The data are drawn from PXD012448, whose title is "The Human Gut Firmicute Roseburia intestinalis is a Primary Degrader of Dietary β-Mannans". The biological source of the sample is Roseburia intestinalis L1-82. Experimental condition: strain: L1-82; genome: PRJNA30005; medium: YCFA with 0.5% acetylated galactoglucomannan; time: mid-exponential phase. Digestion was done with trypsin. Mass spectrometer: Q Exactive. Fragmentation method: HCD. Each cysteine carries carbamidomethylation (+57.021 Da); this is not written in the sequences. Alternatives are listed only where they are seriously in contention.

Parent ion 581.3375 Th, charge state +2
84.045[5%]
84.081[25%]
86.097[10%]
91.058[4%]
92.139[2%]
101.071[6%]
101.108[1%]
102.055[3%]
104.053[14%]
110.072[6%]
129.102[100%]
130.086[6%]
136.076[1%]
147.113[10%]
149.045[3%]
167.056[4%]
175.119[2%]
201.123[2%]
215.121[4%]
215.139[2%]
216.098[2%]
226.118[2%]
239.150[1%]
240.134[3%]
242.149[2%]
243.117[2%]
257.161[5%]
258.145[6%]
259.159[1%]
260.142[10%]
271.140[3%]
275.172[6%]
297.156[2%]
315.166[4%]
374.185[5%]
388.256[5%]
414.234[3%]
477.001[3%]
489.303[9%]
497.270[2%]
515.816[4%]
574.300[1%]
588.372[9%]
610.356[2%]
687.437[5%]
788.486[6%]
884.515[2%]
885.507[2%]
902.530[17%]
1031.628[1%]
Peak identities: [(84.05, "immonium Q-17"), (84.08, "immonium K-17"), (86.10, "immonium L/I"), (101.07, "immonium Q"), (101.11, "immonium K"), (104.05, "immonium M"), (129.10, "y1-18"), (130.09, "y1-17"), (147.11, "y1"), (243.12, "b2-17"), (257.16, "y2-18"), (258.15, "y2-17"), (260.14, "b2"), (275.17, "y2"), (297.16, "NTV-18 internal"), (315.17, "NTV internal"), (374.19, "b3"), (388.26, "y3"), (414.23, "NTVV internal"), (489.30, "y4"), (515.82, "y9(2+)"), (574.30, "b5"), (588.37, "y5"), (687.44, "y6"), (788.49, "y7"), (884.52, "y8-18"), (885.51, "y8-17"), (902.53, "y8")]
Likeliest peptide: MKNTVVTLQK
ID confidence: 0.99
Competing matches: none in contention
Mods: none
Molecular formula: C50H92N14O15S
Theoretical neutral mass: 1160.6587 Da
Precursor error: +1.5 ppm
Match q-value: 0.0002
Protein match: 3-methyl-2-oxobutanoate hydroxymethyltransferase (panB, C7GCJ1)
Protein positions: 3-12
Species: Roseburia intestinalis
Order taken from the database: none